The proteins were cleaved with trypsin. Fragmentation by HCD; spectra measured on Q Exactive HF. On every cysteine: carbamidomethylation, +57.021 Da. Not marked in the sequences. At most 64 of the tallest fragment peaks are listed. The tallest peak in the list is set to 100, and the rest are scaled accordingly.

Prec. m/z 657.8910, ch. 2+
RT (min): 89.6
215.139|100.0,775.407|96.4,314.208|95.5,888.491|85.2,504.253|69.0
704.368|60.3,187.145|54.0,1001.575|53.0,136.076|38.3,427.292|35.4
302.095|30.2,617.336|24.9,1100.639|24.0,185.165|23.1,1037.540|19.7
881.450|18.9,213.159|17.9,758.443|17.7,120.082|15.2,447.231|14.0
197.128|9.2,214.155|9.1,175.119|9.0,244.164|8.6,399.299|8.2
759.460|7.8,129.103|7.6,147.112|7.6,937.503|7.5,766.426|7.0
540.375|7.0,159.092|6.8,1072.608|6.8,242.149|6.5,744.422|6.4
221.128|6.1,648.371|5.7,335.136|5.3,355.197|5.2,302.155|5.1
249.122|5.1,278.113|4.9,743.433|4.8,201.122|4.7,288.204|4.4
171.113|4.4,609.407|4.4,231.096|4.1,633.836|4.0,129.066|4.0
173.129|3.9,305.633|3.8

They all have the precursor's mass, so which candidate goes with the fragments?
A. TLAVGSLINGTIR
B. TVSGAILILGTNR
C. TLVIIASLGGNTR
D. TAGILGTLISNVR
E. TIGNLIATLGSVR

C, that is, TLVIIASLGGNTR.

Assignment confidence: firm
Ion assignments: [(171.113, "int(LG)"), (173.129, "int(SL-CO)"), (175.119, "y(1)+"), (185.165, "int(LV-CO)"), (187.145, "a(2)+"), (197.128, "b(2)-H2O+"), (201.122, "int(SL)"), (213.159, "int(LV)"), (215.139, "b(2)+"), (314.208, "b(3)+"), (399.299, "a(4)+"), (427.292, "b(4)+"), (447.231, "y(4)+"), (504.253, "y(5)+"), (540.375, "b(5)+"), (617.336, "y(6)+"), (704.368, "y(7)+"), (775.407, "y(8)+"), (888.491, "y(9)+"), (1001.575, "y(10)+"), (1100.639, "y(11)+")]